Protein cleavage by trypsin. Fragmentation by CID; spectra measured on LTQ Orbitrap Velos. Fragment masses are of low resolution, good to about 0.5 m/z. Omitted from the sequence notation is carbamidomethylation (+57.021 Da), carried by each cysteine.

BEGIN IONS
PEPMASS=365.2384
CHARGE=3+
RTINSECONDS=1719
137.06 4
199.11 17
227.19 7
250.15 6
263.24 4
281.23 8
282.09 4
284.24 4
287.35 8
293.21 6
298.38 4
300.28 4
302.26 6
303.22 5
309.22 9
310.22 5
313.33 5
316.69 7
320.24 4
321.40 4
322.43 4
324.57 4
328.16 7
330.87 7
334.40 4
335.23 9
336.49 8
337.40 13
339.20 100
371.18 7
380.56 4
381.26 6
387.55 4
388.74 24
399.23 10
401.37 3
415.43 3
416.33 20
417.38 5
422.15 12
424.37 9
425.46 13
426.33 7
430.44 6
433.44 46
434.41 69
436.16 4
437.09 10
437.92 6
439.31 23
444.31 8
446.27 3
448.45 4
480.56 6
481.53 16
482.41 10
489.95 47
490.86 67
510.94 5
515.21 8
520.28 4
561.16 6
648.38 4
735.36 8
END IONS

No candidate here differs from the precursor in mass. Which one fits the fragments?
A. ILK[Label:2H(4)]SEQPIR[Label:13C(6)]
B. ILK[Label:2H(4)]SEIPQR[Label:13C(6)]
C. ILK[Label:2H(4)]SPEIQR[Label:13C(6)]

Which one? C, ILK[Label:2H(4)]SPEIQR[Label:13C(6)].

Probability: 0.98
Ions assigned:
199.11: a2
227.19: b2
309.22: y2
336.49: b6++
422.15: y3
425.46: y7-H2O++
434.41: y7++
446.27: b4
490.86: y8++
648.38: y5
735.36: y6